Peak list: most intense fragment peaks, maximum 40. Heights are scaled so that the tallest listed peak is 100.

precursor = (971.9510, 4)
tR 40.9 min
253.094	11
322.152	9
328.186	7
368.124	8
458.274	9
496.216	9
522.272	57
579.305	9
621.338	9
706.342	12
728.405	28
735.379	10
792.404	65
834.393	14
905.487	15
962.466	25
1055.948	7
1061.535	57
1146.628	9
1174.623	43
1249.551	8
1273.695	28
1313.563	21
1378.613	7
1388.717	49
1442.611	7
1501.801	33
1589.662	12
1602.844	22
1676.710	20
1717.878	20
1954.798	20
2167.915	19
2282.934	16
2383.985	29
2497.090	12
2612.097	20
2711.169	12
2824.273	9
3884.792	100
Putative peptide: DHDKPIQQVLVDLTDGGVDYSFEC(gsh)IGNVSIM(ox)R (90%)
Modifications: glutathionylation on C24 and oxidation on M31
Molecular formula: C164H258N44O59S3
Cleavages seen: 23 of 31
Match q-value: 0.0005
Precursor neutral mass: 3883.775 Da
Annotated peaks:
253.094	11 [b2]
322.152	9 [y2]
328.186	7 [int. LVD]
368.124	8 [b3]
458.274	9 [y4-CH4SO]
496.216	9 [b4]
522.272	57 [y4]
579.305	9 [b10-NH3^2]
621.338	9 [y5]
706.342	12 [unassigned]
728.405	28 [y7-CH4SO]
735.379	10 [y6]
792.404	65 [y7]
834.393	14 [unassigned]
905.487	15 [y8]
962.466	25 [b8]
1055.948	7 [y16^2]
1061.535	57 [b9]
1146.628	9 [a10]
1174.623	43 [b10]
1249.551	8 [unassigned]
1273.695	28 [b11]
1313.563	21 [y9]
1378.613	7 [y10-CH4SO]
1388.717	49 [b12]
1442.611	7 [y10]
1501.801	33 [b13]
1589.662	12 [y11]
1602.844	22 [b14]
1676.710	20 [y12]
1717.878	20 [b15]
1954.798	20 [y14]
2167.915	19 [y17]
2282.934	16 [y18]
2383.985	29 [y19]
2497.090	12 [y20]
2612.097	20 [y21]
2711.169	12 [y22]
2824.273	9 [y23]
3884.792	100 [parent]

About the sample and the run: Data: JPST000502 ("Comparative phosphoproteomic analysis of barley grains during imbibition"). Sample conditions: organism: Hordeum vulgare; strain: Golden Promise; material: embryo; extract: phosphopeptide enrichment (HAMMOC, titania). Protein cleavage by trypsin. MS used: TripleTOF 5600.